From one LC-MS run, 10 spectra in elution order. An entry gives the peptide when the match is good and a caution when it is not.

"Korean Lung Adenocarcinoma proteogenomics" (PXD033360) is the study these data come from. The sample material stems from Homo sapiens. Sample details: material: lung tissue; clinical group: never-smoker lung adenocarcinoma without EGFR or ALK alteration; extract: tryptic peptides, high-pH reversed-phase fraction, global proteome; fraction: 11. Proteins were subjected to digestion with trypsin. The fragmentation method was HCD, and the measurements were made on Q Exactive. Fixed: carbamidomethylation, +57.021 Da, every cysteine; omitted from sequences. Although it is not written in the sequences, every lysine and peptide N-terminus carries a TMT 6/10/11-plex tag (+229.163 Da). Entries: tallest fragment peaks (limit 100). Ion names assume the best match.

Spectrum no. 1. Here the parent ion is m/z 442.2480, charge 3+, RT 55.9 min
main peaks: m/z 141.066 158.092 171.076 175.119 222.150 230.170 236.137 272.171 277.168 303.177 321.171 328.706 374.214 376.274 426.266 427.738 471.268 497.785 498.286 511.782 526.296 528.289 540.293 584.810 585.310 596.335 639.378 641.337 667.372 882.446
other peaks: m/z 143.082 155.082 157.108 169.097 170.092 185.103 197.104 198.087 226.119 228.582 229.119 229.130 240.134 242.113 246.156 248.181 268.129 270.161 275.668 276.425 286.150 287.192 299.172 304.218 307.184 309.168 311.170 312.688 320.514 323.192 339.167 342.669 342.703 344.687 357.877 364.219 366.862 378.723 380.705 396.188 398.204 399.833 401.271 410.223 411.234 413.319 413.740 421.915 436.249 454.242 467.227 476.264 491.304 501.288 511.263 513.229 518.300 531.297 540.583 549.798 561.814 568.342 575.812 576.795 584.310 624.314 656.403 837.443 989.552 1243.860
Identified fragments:
mz,ion
175.12,y1 +R
246.16,y2 +A
303.18,y3 +G
374.21,y4 +A
471.27,y5 +P
236.14,y5^2+
528.29,y6 +G
641.34,y7 +P[+15.9949]
321.17,y7^2+
882.45,y10 +P[+15.9949]GA
287.19,b1 +G
222.15,b2^2+ +R
307.18,b4^2+ +P[+15.9949]G
342.70,b5^2+ +A
427.74,b7^2+ +P[+15.9949]G
476.26,b8^2+ +P
511.78,b9^2+ +A
540.29,b10^2+ +G
575.81,b11^2+ +A
157.11,y1-H2O
158.09,y1-NH3
229.13,y2-NH3
286.15,y3-NH3
454.24,y5-NH3
511.26,y6-NH3
624.31,y7-NH3
426.27,b2-NH3
270.16,b3-NH3^2+
596.34,b4-NH3
667.37,b5-NH3
837.44,b7-NH3
143.08,int(P[+15.9949]G-CO)
155.08,int(GP)
169.10,int(PA)
171.08,int(P[+15.9949]G)
226.12,int(GPA)
242.11,int(P[+15.9949]GA)
268.13,int(P[+15.9949]GP)
339.17,int(AP[+15.9949]GP)
396.19,int(P[+15.9949]GPAG)
467.23,int(P[+15.9949]GPAGA)
230.17,whole tag
Likeliest peptide: GRP[+15.9949]GAP[+15.9949]GPAGAR
Reliability: moderate, 75%
Could also be: -

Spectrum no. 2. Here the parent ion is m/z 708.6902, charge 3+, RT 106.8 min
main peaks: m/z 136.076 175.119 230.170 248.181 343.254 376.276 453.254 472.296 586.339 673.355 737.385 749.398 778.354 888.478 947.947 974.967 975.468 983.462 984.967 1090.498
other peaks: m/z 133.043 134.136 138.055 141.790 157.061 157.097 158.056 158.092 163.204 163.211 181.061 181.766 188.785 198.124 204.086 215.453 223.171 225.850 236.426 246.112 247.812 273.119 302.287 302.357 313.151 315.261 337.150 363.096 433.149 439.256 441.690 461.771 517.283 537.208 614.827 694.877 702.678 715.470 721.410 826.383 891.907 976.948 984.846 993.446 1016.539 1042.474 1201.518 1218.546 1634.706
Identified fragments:
mz,ion
175.12,y1 +R
537.21,y4 +SCD
778.35,y7 +AGL
993.45,y9 +SQ
1090.50,y10 +P
1218.55,y11 +Q
826.38,y14^2+ +NYR
343.25,b1 +L
472.30,b2 +E
586.34,b3 +N
749.40,b4 +Y
453.25,b5^2+ +R
517.28,b6^2+ +Q
673.36,b9^2+ +PSQ
737.39,b11^2+ +AG
974.97,b15^2+
158.09,y1-NH3
273.12,y2-NH3
433.15,y3-NH3
1201.52,y11-NH3
888.48,b5-NH3
1016.54,b6-NH3
315.26,a1
721.41,a4
702.68,prec-NH3^3+
313.15,int(QPS)
363.10,int(SCD)
133.04,immonium C(cam)
136.08,immonium Y
230.17,whole tag
975.47,b15^2+ M+1
Likeliest peptide: LENYRQPSQAGLSCDR as its M+1 isotope
Reliability: very high, 99%
Could also be: -

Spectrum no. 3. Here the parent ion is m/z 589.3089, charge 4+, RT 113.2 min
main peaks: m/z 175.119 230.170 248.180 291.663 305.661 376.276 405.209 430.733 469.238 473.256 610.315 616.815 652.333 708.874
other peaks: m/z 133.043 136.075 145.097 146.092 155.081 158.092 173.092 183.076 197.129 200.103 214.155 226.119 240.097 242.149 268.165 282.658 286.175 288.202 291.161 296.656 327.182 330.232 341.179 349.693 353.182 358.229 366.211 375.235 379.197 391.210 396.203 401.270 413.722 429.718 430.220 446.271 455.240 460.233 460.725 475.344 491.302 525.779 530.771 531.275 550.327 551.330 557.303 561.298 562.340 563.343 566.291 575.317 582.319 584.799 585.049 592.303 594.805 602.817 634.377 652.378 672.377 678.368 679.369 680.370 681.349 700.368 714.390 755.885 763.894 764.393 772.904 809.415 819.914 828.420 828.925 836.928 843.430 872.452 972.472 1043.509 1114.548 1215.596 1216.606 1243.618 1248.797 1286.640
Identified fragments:
mz,ion
175.12,y1 +R
288.20,y2 +L
375.24,y3 +S
446.27,y4 +A
575.32,y5 +E
366.21,y6^2+ +R
430.73,y7^2+ +E
530.77,y9^2+ +AE
566.29,y10^2+ +A
616.82,y11^2+ +T
652.33,y12^2+ +A
708.87,y13^2+ +L
772.90,y14^2+ +Q
836.93,y15^2+ +Q
872.45,y16^2+ +A
358.23,b1 +Q
473.26,b2 +D
610.32,b3 +H
305.66,b3^2+
681.35,b4 +A
341.18,b4^2+
809.42,b5 +Q
405.21,b5^2+
469.24,b6^2+ +Q
525.78,b7^2+ +L
561.30,b8^2+ +A
158.09,y1-NH3
557.30,y5-H2O
714.39,y6-NH3
843.43,y7-NH3
972.47,y8-NH3
1043.51,y9-NH3
1114.55,y10-NH3
1215.60,y11-NH3
1286.64,y12-NH3
700.37,y13-NH3^2+
763.89,y14-H2O^2+
764.39,y14-NH3^2+
828.42,y15-NH3^2+
455.24,b2-H2O
592.30,b3-H2O
296.66,b3-H2O^2+
396.20,b5-H2O^2+
460.23,b6-H2O^2+
460.73,b6-NH3^2+
602.82,b9-H2O^2+
330.23,a1
582.32,a3
584.80,prec-NH3^4+
145.10,int(AT-CO)
155.08,int(AT-H2O)
173.09,int(AT)
200.10,int(AQ)
214.16,int(QL-CO)
242.15,int(QL)
268.17,int(LAT-H2O)
286.18,int(LAT)
230.17,whole tag
531.28,y9^2+ M+1
585.05,prec-NH3^4+ M+1
828.93,y15-NH3^2+ M+1
1216.61,y11-NH3 M+1
Likeliest peptide: QDHAQQLATAAEEREASLR as its M+1 isotope
Reliability: very high, 99%
Could also be: -

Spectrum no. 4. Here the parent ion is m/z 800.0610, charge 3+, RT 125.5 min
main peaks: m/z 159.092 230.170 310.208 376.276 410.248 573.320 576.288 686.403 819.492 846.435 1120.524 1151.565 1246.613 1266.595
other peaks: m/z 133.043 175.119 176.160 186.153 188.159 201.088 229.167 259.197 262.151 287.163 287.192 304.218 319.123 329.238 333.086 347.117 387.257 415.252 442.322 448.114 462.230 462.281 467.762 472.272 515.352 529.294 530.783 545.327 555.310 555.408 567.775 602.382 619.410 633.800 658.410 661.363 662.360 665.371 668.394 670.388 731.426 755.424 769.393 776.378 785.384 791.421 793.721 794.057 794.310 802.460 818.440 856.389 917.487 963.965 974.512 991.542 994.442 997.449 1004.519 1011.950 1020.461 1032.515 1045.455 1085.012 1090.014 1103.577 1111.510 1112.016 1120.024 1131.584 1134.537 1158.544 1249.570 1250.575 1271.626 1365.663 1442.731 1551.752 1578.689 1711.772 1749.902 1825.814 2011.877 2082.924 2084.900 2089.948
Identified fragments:
mz,ion
376.28,y1 +K
619.41,y3 +SR
310.21,y3^2+
819.49,y5 +AE
410.25,y5^2+
467.76,y6^2+ +D
991.54,y7 +G
1151.57,y8 +C
576.29,y8^2+
1266.60,y9 +D
633.80,y9^2+
1365.66,y10 +V
1551.75,y11 +W
776.38,y11^2+
1711.77,y12 +C
856.39,y12^2+
287.19,b1 +G
415.25,b2 +Q
472.27,b3 +G
573.32,b4 +T
686.40,b5 +I
846.44,b6 +C
1032.52,b7 +W
1131.58,b8 +V
1246.61,b9 +D
1578.69,b12 +CGD
515.35,y2-NH3
602.38,y3-NH3
731.43,y4-NH3
802.46,y5-NH3
917.49,y6-NH3
974.51,y7-NH3
1134.54,y8-NH3
567.78,y8-NH3^2+
1249.57,y9-NH3
555.31,b4-H2O
668.39,b5-H2O
259.20,a1
387.26,a2
545.33,a4
658.41,a5
818.44,a6
1004.52,a7
793.72,prec-H2O^3+
794.06,prec-NH3^3+
201.09,int(AE)
319.12,int(CW-CO)
333.09,int(DCG)
347.12,int(CW)
448.11,int(DCGD)
133.04,immonium C(cam)
159.09,immonium W
230.17,whole tag
1250.58,y9-NH3 M+1
Likeliest peptide: GQGTICWVDCGDAESRK as its M+1 isotope
Reliability: very high, 99%
Could also be: -

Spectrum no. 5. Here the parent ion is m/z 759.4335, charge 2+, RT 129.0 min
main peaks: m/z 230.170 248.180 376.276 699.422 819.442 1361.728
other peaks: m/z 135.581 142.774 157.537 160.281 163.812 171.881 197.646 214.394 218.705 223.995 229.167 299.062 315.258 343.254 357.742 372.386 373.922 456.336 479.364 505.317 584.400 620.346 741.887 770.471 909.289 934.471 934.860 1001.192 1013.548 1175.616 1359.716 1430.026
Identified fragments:
mz,ion
376.28,y1 +K
505.32,y2 +E
620.35,y3 +D
819.44,y5 +AQ
934.47,y6 +D
1175.62,y8 +LQ
343.25,b1 +L
456.34,b2 +L
584.40,b3 +Q
699.42,b4 +D
770.47,b5 +A
1013.55,b7 +QD
315.26,a1
230.17,whole tag
Likeliest peptide: LLQDAQDEK
Reliability: very high, 99%
Could also be: -

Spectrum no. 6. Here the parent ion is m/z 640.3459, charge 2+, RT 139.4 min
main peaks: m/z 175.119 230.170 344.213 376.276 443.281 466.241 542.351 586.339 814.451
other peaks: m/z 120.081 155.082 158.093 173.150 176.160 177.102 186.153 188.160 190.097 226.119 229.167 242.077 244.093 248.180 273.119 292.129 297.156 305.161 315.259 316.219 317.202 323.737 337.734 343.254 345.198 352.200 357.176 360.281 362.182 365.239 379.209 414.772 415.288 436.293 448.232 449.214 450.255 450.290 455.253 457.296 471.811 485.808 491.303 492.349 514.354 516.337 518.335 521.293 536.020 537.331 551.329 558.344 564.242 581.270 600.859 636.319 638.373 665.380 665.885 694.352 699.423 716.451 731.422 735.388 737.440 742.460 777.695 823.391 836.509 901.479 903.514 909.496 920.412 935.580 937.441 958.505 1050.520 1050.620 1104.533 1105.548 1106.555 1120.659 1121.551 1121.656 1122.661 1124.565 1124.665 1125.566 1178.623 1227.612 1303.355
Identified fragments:
mz,ion
175.12,y1 +R
379.21,y3 +GF
466.24,y4 +S
581.27,y5 +D
694.35,y6 +L
823.39,y7 +E
937.44,y8 +N
343.25,b1 +I
457.30,b2 +N
586.34,b3 +E
699.42,b4 +L
814.45,b5 +D
901.48,b6 +S
958.51,b7 +G
158.09,y1-NH3
305.16,y2-NH3
362.18,y3-NH3
448.23,y4-H2O
449.21,y4-NH3
564.24,y5-NH3
920.41,y8-NH3
315.26,a1
558.34,a3
292.13,int(SGF)
357.18,int(NEL)
120.08,immonium F
230.17,whole tag
Likeliest peptide: INELDSGFR
Reliability: very high, 99%
Could also be: -

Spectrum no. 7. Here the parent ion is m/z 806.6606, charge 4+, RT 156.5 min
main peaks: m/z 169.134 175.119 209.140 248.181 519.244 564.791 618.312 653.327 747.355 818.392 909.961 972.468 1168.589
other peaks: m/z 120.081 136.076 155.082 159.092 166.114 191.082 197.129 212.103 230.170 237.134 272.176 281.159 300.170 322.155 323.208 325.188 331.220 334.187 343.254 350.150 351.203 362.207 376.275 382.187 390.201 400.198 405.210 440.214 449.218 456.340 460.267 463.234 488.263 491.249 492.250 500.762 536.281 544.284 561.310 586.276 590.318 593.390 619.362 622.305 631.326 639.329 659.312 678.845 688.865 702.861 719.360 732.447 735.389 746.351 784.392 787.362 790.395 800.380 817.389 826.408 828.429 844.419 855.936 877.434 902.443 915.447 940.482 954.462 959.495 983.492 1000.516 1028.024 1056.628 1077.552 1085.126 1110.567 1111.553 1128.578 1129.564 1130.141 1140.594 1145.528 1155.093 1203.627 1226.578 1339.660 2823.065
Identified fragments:
mz,ion
175.12,y1 +R
331.22,y2 +R
166.11,y2^2+
460.27,y3 +E
561.31,y4 +T
281.16,y4^2+
1000.52,y8
500.76,y8^2+
536.28,y9^2+ +A
1128.58,y10 +G
564.79,y10^2+
622.31,y11^2+ +D
678.85,y12^2+ +L
735.39,y13^2+ +L
828.43,y14^2+ +W
909.96,y15^2+ +Y
959.50,y16^2+ +V
1028.02,y17^2+ +H
1077.55,y18^2+ +V
390.20,b1 +C
519.24,b2 +E
618.31,b3 +V
747.36,b4 +E
818.39,b5 +A
915.45,b6 +P
972.47,b7 +G
1168.59,b9 +PV
653.33,b10^2+ +H
702.86,b11^2+ +V
784.39,b12^2+ +Y
877.43,b13^2+ +W
544.28,y4-NH3
659.31,y5-NH3
787.36,y6-NH3
983.49,y8-NH3
492.25,y8-NH3^2+
1110.57,y10-H2O
1111.55,y10-NH3
1226.58,y11-NH3
1339.66,y12-NH3
800.38,b5-H2O
954.46,b7-H2O
362.21,a1
491.25,a2
590.32,a3
719.36,a4
790.40,a5
1140.59,a9
155.08,int(PG)
169.13,int(PV-CO)
197.13,int(PV)
209.14,int(VH-CO)
237.13,int(VH)
272.18,int(WL-CO)
300.17,int(WL)
322.16,int(YW-CO)
325.19,int(PVQ)
334.19,int(PVH)
350.15,int(YW)
351.20,int(PGPV)
400.20,int(HVY)
440.21,int(PVQD)
449.22,int(VYW)
463.23,int(YWL)
488.26,int(PGPVH)
586.28,int(HVYW)
136.08,immonium Y
159.09,immonium W
230.17,whole tag
Likeliest peptide: CEVEAPGPVHVYWLLDGAPVQDTERR as its M+1 isotope
Reliability: very high, 99%
Could also be: -

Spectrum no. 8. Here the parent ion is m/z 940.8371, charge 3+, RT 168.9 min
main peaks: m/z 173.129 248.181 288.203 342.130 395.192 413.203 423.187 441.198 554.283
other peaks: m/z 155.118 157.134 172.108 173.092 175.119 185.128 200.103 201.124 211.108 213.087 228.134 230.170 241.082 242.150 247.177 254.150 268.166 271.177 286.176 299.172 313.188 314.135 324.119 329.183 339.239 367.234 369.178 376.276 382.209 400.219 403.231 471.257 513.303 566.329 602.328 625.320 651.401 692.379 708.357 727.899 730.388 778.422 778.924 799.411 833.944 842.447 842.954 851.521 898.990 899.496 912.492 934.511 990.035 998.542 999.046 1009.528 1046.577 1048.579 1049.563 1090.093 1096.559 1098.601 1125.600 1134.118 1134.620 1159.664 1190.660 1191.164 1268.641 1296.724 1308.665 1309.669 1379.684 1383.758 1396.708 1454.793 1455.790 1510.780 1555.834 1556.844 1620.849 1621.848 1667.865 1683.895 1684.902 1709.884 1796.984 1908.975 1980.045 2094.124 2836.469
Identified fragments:
mz,ion
175.12,y1 +R
288.20,y2 +L
403.23,y3 +D
602.33,y5 +QA
730.39,y6 +Q
799.41,y7 +S[-18.0106]
912.49,y8 +L
1049.56,y9 +H
1308.67,y12 +TAS
1620.85,y15 +ALQ
778.42,y22^3+
271.18,y2-NH3
230.17,whole tag
1309.67,y12 M+1
1621.85,y15 M+1
Likeliest peptide: EETVLATVQALQTASHLS[-18.0106]QQADLR
Reliability: low, 40%
Could also be: -

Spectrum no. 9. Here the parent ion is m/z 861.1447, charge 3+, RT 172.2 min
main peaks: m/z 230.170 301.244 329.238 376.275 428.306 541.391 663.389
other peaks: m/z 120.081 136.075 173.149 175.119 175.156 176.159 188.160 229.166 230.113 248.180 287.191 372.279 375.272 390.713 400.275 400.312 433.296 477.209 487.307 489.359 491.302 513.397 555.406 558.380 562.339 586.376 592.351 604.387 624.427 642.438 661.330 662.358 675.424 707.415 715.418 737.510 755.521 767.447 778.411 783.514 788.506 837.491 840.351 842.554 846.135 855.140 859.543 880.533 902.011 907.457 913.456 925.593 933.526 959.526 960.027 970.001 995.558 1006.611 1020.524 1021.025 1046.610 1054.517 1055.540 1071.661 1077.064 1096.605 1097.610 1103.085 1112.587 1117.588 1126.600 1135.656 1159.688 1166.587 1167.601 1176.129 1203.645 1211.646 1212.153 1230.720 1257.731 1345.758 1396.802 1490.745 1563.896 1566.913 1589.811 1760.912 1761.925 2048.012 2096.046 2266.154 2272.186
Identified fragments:
mz,ion
376.28,y1 +K
491.30,y2 +D
592.35,y3 +T
663.39,y4 +A
778.41,y5 +D
907.46,y6 +E
1054.52,y7 +F
1167.60,y8 +L
662.36,y9^2+ +R
913.46,y14^2+
970.00,y15^2+ +L
1020.52,y16^2+ +T
1077.06,y17^2+ +L
1126.60,y18^2+ +V
329.24,b1 +V
428.31,b2 +V
541.39,b3 +L
642.44,b4 +T
755.52,b5 +L
842.55,b6 +S
1071.66,b8 +TQ
1257.73,b10 +AD
707.42,b11^2+ +R
837.49,b13^2+ +LF
902.01,b14^2+ +E
959.53,b15^2+ +D
1103.09,b18^2+ +ATD
1117.59,y18-H2O^2+
624.43,b4-H2O
737.51,b5-H2O
925.59,b7-H2O
1396.80,b11-NH3
301.24,a1
400.31,a2
513.40,a3
855.14,prec-NH3^3+
230.11,int(TQ)
120.08,immonium F
230.17,whole tag
960.03,b15^2+ M+1
1021.03,y16^2+ M+1
Likeliest peptide: VVLTLSTQADRLFEDATDK as its M+1 isotope
Reliability: very high, 99%
Could also be: -

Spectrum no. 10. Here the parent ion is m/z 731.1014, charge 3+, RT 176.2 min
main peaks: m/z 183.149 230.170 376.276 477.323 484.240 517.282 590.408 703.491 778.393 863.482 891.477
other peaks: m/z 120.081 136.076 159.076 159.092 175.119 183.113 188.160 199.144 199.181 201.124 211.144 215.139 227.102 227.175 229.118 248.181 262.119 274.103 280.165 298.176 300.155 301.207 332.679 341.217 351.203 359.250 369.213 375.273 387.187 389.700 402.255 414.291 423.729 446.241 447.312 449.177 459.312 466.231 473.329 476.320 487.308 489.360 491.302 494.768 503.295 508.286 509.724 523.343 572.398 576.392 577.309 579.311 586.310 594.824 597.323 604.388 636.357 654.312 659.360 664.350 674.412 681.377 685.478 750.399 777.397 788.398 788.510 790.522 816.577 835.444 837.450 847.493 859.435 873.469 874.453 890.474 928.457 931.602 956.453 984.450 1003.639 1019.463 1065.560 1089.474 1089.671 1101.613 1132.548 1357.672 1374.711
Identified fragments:
mz,ion
376.28,y1 +K
477.32,y2 +T
590.41,y3 +L
703.49,y4 +I
816.58,y5 +I
931.60,y6 +D
1089.67,y8 +SA
301.21,b1 +A
402.26,b2 +T
517.28,b3 +D
664.35,b4 +F
778.39,b5 +N
891.48,b6 +L
1101.61,b8 +PL
1374.71,b11 +SAD
359.25,y1-NH3
459.31,y2-H2O
572.40,y3-H2O
685.48,y4-H2O
873.47,b6-H2O
874.45,b6-NH3
1357.67,b11-NH3
636.36,a4
750.40,a5
863.48,a6
159.08,int(SA)
183.11,int(LS-H2O)
183.15,int(LP-CO)
199.18,int(II-CO)
201.12,int(LS)
211.14,int(LP)
215.14,int(LT)
227.18,int(II)
229.12,int(DI)
262.12,int(FN)
274.10,int(SAD)
280.17,int(PLS-H2O)
298.18,int(PLS)
300.16,int(ADI)
369.21,int(PLSA)
387.19,int(LSAD)
484.24,int(PLSAD)
597.32,int(PLSADI)
120.08,immonium F
230.17,whole tag
Likeliest peptide: ATDFNLPLSADIILTK as its M+1 isotope
Reliability: very high, 99%
Could also be: -